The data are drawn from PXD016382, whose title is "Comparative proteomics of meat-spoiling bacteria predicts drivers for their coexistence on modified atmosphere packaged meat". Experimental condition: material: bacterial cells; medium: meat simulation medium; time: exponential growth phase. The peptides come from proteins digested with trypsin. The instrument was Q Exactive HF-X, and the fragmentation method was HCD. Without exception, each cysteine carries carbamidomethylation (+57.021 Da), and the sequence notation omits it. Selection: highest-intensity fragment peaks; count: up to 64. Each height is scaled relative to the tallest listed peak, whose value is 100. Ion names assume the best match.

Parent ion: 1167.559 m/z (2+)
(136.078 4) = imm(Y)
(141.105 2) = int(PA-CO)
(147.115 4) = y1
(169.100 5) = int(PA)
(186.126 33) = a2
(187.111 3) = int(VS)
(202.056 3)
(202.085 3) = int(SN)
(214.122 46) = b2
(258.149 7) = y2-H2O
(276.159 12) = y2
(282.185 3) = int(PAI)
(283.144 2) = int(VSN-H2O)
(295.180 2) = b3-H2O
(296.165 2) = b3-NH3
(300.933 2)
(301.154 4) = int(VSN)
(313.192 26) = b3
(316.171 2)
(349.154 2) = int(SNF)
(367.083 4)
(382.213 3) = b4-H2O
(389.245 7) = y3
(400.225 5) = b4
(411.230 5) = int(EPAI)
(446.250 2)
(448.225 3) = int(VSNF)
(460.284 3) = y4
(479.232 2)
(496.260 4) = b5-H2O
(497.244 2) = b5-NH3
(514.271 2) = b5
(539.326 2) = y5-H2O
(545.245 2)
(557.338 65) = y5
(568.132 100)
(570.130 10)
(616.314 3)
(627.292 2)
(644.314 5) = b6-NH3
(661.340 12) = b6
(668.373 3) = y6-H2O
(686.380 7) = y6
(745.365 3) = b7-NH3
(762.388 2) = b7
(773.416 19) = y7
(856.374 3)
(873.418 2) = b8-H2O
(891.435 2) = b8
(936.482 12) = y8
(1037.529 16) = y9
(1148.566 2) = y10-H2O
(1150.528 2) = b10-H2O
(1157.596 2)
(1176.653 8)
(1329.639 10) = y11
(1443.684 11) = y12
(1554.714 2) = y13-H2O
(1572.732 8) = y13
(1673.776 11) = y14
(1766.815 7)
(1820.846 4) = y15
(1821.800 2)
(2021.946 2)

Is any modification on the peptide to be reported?
No modifications to list.

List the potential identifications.
NVVSNFTENYETYSEPAIEK
Confidence in the match: confident, 99%
Alternatives: n/a

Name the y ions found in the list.
y1, y2, y3, y4, y5, y6, y7, y8, y9, y11, y12, y13, y14 and y15.

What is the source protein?
DUF262 domain-containing protein (CNY62_09885, A0A291KHV5, Brochothrix thermosphacta), residues 321 to 340.

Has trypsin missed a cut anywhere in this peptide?
The peptide contains none.

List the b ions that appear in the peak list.
b2, b3, b4, b5, b6, b7 and b8.